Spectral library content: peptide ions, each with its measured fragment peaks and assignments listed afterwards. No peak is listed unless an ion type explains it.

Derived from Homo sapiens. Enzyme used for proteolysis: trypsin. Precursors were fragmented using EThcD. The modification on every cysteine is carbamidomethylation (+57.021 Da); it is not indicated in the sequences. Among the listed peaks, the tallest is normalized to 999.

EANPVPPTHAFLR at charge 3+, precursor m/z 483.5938
429.210	748	c4
469.765	225	y8 2+
477.590	268	prec-H2O 3+
477.924	295	prec-H2O 3+ isotope
490.291	481	z4
823.434	376	c8
960.493	687	c9
1021.572	912	z9
1031.529	215	c10
1291.677	999	c12
ID confidence: 0.99

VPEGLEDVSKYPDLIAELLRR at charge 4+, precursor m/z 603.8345
343.198	415	c3
400.220	258	c4
484.314	280	z8 2+
513.303	216	c5
642.347	999	c6
671.417	127	z5+H
671.885	562	z11 2+
743.943	410	y12 2+
856.441	283	c8
886.498	397	z15 2+
943.475	186	c9
1036.071	218	z18 2+
1044.080	176	y18 2+
1071.569	700	c10
1072.573	708	c10 isotope
1100.598	187	z19 2+
1128.121	186	c20 2+
1331.692	153	c12
1332.691	157	c12 isotope
1343.770	327	z11+H
1344.770	397	z11+H isotope
1446.719	135	c13
1447.718	217	c13 isotope
1772.993	254	z15+H
1773.992	496	z15+H isotope
ID confidence: 0.99